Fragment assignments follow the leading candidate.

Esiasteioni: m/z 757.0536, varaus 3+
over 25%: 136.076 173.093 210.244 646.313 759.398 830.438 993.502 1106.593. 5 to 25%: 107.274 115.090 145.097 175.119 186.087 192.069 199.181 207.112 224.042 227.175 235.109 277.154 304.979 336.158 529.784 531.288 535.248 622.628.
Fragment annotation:
175.119: y1
531.288: y4
646.313: y5
759.398: y6
830.438: y7
993.502: y8
1106.593: y9
173.093: b2
336.158: b3
535.248: b6
145.097: a2
186.087: int GQ
199.181: int LL-CO
207.112: int AY-CO
227.175: int LL
235.109: int AY
277.154: int LY
136.076: immonium Y
Likeliest peptide: TAYAGATTGQQLLYALDEQVR
Confidence: confident, 99%
Lower-ranked matches: n/a
Calculated monoisotopic mass: 2268.1386 Da; Mass error: +0.2 ppm; Protein match: Succinate dehydrogenase flavoprotein subunit (sdhA, P08065); Residues: 124-144; Organism: Bacillus subtilis

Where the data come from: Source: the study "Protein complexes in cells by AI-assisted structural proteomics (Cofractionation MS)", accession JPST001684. Material from Bacillus subtilis subsp. subtilis str. 168 was analysed. Proteins were proteolysed with trypsin. Tandem mass spectra were obtained on Q Exactive.